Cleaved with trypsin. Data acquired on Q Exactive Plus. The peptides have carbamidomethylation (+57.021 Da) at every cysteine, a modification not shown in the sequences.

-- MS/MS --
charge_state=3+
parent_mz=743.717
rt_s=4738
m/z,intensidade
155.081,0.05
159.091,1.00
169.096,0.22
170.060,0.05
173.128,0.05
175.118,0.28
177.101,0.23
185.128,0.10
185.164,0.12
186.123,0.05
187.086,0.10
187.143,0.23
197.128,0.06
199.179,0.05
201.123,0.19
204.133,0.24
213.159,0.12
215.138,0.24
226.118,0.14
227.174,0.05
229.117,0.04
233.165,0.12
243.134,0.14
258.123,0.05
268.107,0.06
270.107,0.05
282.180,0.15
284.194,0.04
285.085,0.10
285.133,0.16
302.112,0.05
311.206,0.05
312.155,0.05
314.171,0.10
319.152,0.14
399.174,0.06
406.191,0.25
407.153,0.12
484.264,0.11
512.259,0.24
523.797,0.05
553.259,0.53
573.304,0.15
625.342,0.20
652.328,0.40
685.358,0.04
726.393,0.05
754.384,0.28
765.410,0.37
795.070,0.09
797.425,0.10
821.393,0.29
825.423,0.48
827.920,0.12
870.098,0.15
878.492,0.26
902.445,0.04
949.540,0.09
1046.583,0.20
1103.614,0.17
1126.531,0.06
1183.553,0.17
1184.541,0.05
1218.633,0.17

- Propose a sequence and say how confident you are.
  FHGGLLEAWDGPALLVFSDGK [0.99]

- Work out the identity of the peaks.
  int. GP 155.08; immonium W 159.09; int. PA 169.10; int. AL 185.13; int. LV-CO 185.16; y2-H2O 186.12; int. LL-CO 199.18; y2 204.13; int. LV 213.16; int. LE-CO 215.14; int. GPA 226.12; int. LL 227.17; int. LE 243.13; int. AW 258.12; int. DGP 270.11; int. PAL 282.18; int. GLL 284.19; b2 285.13; int. WD 302.11; int. LEA 314.17; b4 399.17; y4 406.19; int. FSDG 407.15; a5 484.26; b5 512.26; y10²⁺ 523.80; y5 553.26; b6 625.34; y6 652.33; a7 726.39; b7 754.38; y7 765.41; a8 797.43; b8 825.42; y8 878.49; y9 949.54; y10 1046.58; y11 1103.61; b10 1126.53; b11 1183.55; y12 1218.63